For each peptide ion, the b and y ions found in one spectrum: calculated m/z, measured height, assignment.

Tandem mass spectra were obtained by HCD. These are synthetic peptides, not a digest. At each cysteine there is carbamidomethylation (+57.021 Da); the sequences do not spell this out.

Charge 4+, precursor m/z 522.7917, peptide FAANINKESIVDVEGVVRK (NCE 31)
(558.372 100) [y5] / (687.415 96) [y6] / (901.510 67) [y8] / (219.113 60) [b2] / (665.372 60) [y12²⁺]
(500.793 48) [y9²⁺] / (404.193 34) [b4] / (147.113 33) [y1] / (600.851 33) [y11²⁺] / (303.214 30) [y2]
(517.277 28) [b5] / (393.745 26) [y7²⁺] / (451.259 24) [y8²⁺] / (1000.579 24) [y9] / (402.282 23) [y3]
(557.335 19) [y10²⁺] / (562.325 17) [y15³⁺] / (290.150 13) [b3] / (842.983 13) [y15²⁺] / (624.018 12) [y17³⁺]
(279.690 11) [y5²⁺] / (344.211 11) [y6²⁺]

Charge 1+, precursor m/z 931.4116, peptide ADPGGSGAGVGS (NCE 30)
(745.348 100) [y10] / (769.348 48) [b10] / (613.258 41) [b8] / (670.279 30) [b9] / (542.221 15) [b7]
(826.369 12) [b11] / (485.199 8) [b6] / (447.220 6) [y6] / (534.252 4) [y7] / (591.273 4) [y8]

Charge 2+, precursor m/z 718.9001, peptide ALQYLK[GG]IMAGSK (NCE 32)
(1124.613 100) [y9] / (848.466 83) [y7] / (961.550 71) [y8] / (606.328 62) [y6] / (493.244 55) [y5]
(313.187 53) [b3] / (362.203 38) [y4] / (185.128 32) [b2] / (291.166 25) [y3] / (1252.672 23) [y10]
(476.250 17) [b4] / (147.113 16) [y1] / (481.279 11) [y8²⁺] / (589.334 10) [b5] / (626.840 10) [y10²⁺]
(234.145 9) [y2] / (424.737 8) [y7²⁺] / (562.810 8) [y9²⁺] / (944.556 5) [b7] / (683.382 4) [y11²⁺]
(831.472 4) [b6]

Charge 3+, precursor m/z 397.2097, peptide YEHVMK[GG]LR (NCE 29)
(430.172 100) [b3] / (288.203 97) [y2] / (661.381 88) [y4] / (760.450 74) [y5] / (175.119 61) [y1]
(530.341 54) [y3] / (449.258 39) [y6²⁺] / (529.241 27) [b4] / (660.281 14) [b5] / (293.113 12) [b2]
(513.779 11) [y7²⁺] / (144.605 3) [y2²⁺]

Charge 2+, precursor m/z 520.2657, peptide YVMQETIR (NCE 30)
(777.392 100) [y6] / (646.352 24) [y5] / (263.139 23) [b2] / (518.293 15) [y4] / (876.461 11) [y7]
(175.119 5) [y1] / (389.200 5) [y6²⁺] / (389.251 5) [y3] / (288.203 2) [y2] / (323.680 2) [y5²⁺]

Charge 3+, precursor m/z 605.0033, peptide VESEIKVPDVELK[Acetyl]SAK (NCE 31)
(1028.562 100) [y9] / (792.946 43) [y14²⁺] / (229.118 37) [b2] / (857.467 23) [y15²⁺] / (1127.631 22) [y10]
(717.414 17) [y6] / (475.287 15) [y4] / (588.372 15) [y5] / (514.785 14) [y9²⁺] / (684.909 11) [y12²⁺]
(931.509 11) [y8] / (686.372 9) [b6] / (785.440 9) [b7] / (816.483 9) [y7] / (997.520 9) [b9]
(147.113 8) [y1] / (305.182 8) [y3] / (628.366 8) [y11²⁺] / (1255.726 8) [y11]

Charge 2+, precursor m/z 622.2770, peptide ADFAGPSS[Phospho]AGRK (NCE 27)
(334.140 100) [b3] / (529.245 94) [y10²⁺] / (839.377 90) [y8] / (420.192 55) [y8²⁺] / (782.356 52) [y7]
(455.711 50) [y9²⁺] / (910.414 33) [y9] / (462.198 31) [b5] / (405.177 30) [b4] / (391.681 20) [y7²⁺]
(431.272 18) [y4] / (147.113 16) [y1] / (586.758 14) [y11²⁺] / (187.071 12) [b2] / (360.235 9) [y3]
(1097.441 7) [b11] / (598.271 6) [y5] / (646.283 4) [b7] / (1057.483 3) [y10] / (303.214 2) [y2]

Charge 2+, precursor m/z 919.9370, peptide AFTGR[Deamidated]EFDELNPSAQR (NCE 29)
(558.299 100) [y5] / (1305.607 52) [y11] / (1176.564 51) [y10] / (672.342 47) [y6] / (1029.496 40) [y9]
(785.426 25) [y7] / (914.469 23) [y8] / (219.113 13) [b2] / (303.178 9) [y2] / (320.160 8) [b3]
(175.119 7) [y1] / (374.215 7) [y3] / (461.247 6) [y4] / (1519.714 3) [y13] / (377.182 2) [b4]
(534.267 2) [b5] / (663.310 2) [b6] / (810.884 2) [y14²⁺] / (925.405 2) [b8] / (1054.448 2) [b9]
(1167.532 2) [b10] / (1281.575 2) [b11] / (810.378 1) [b7] / (1462.692 1) [y12] / (1620.761 1) [y14]

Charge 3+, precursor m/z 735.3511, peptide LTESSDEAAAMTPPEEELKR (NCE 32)
(997.531 100) [y8] / (499.269 70) [y8²⁺] / (900.479 25) [y7] / (1098.579 25) [y9] / (215.139 18) [b2]
(1300.657 14) [y11] / (1229.620 13) [y10] / (450.743 11) [y7²⁺] / (995.457 9) [y18²⁺] / (175.119 8) [y1]
(549.793 7) [y9²⁺] / (930.936 7) [y17²⁺] / (975.427 7) [b10] / (1371.694 7) [y12] / (686.350 6) [y12²⁺]
(904.389 5) [b9] / (803.426 4) [y6] / (1045.981 4) [y19²⁺] / (833.352 3) [b8] / (887.420 3) [y16²⁺]
(545.341 2) [y4] / (674.383 2) [y5] / (762.315 2) [b7] / (786.390 2) [y14²⁺] / (416.298 1) [y3]

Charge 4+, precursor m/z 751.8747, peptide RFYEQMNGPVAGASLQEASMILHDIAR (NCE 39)
(175.119 100) [y1] / (1026.446 82) [b8] / (596.283 77) [b4] / (611.326 77) [y5] / (724.341 72) [b5]
(359.240 69) [y3] / (1126.604 63) [y10] / (1055.567 61) [y9] / (1255.646 52) [y11] / (513.727 51) [b8²⁺]
(474.267 50) [y4] / (855.382 50) [b6] / (837.494 42) [y7] / (467.240 38) [b3] / (968.535 29) [y8]
(1383.705 28) [y12] / (246.156 22) [y2] / (304.177 17) [b2] / (528.287 15) [y9²⁺] / (875.422 13) [b16²⁺]
(692.356 12) [y12²⁺] / (792.414 11) [y14²⁺] / (628.327 9) [y11²⁺] / (1075.555 9) [y21²⁺] / (891.962 8) [y17²⁺]
(306.167 7) [y5²⁺] / (1496.789 7) [y13] / (419.251 6) [y7²⁺] / (748.898 6) [y13²⁺] / (484.771 5) [y8²⁺]
(975.462 5) [b18²⁺]

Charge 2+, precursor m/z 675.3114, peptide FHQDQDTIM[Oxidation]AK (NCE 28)
(285.135 100) [b2] / (601.777 45) [y10²⁺] / (1065.488 42) [y9] / (413.193 21) [b3] / (937.430 20) [y8]
(365.185 13) [y3] / (218.150 9) [y2] / (579.317 8) [y5] / (985.437 8) [b8] / (528.220 7) [b4]
(822.403 7) [y7] / (147.113 6) [y1] / (771.306 6) [b6] / (694.344 4) [y6] / (872.353 4) [b7]
(1132.473 4) [b9] / (478.269 3) [y4] / (656.279 3) [b5] / (566.740 2) [b9²⁺] / (1203.510 2) [b10]
(493.222 1) [b8²⁺] / (533.248 1) [y9²⁺]